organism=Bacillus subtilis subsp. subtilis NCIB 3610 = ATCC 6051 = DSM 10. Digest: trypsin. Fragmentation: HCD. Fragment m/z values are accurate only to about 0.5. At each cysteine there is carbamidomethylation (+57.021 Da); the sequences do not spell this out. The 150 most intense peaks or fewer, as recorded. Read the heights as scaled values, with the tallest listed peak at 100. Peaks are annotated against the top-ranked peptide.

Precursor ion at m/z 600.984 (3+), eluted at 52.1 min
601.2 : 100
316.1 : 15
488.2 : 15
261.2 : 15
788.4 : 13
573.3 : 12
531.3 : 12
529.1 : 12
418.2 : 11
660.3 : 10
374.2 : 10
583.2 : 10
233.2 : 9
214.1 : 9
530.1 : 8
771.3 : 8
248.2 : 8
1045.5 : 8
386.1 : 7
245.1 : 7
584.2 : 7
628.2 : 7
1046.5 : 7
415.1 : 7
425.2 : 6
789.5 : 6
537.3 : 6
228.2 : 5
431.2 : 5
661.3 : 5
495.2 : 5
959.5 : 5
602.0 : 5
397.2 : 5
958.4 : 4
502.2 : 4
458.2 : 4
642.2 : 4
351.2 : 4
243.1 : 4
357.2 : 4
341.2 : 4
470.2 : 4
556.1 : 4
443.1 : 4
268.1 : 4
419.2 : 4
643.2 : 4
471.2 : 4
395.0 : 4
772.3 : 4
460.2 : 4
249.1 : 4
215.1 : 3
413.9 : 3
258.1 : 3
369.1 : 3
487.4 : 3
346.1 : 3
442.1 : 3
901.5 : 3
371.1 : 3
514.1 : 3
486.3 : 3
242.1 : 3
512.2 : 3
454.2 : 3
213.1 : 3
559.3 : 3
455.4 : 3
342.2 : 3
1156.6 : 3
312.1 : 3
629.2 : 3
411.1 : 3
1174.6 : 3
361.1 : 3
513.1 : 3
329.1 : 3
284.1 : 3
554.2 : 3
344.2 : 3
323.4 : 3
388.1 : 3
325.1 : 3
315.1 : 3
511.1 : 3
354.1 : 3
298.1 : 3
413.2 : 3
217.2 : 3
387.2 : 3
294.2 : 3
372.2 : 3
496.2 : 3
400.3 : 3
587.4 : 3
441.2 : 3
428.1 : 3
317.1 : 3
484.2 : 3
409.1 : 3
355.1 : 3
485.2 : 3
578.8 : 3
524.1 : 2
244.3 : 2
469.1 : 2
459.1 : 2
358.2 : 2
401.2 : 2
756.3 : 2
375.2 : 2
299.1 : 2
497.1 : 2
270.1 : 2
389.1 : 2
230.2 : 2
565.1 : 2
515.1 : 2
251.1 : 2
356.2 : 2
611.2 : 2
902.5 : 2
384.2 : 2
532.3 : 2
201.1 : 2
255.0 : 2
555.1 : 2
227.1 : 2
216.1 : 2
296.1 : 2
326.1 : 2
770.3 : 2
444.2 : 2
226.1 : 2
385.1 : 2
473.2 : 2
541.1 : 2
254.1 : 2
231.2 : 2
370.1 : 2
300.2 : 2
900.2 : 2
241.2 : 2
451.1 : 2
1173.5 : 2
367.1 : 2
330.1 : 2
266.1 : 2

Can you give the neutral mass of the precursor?
That works out to 1799.930 Da: (m/z − 1.00728) × 3.

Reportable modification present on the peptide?
No modifications to list.

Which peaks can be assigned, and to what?
248.2 is y2 +TK, 361.1 is y3 +L, 418.2 is y4 +G, 531.3 is y5 +L, 660.3 is y6 +E, 788.4 is y7 +Q, 901.5 is y8 +L, 1045.5 is y10 +SG, 1173.5 is y11 +Q, 587.4 is y11++, 214.1 is b2 +NV, 329.1 is b3 +D, 458.2 is b4 +E, 529.1 is b5 +A, 628.2 is b6 +V, 756.3 is b7 +Q, 344.2 is y3-NH3, 512.2 is b5-NH3, 611.2 is b6-NH3, 419.2 is y4 iso1, 532.3 is y5 iso1, 629.2 is b6 iso1, 661.3 is y6 iso1, 789.5 is y7 iso1, 902.5 is y8 iso1

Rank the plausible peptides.
- NVDEAVQSGLQELGLTK, firm

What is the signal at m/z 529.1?
The annotation at m/z 529.1 is b5, which stands for the first 5 residues (NVDEA), charge 1+.

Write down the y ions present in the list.
y2, y3, y4, y5, y6, y7, y8, y10 and y11.

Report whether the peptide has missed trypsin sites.
Count: 0.

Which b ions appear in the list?
b2, b3, b4, b5, b6 and b7.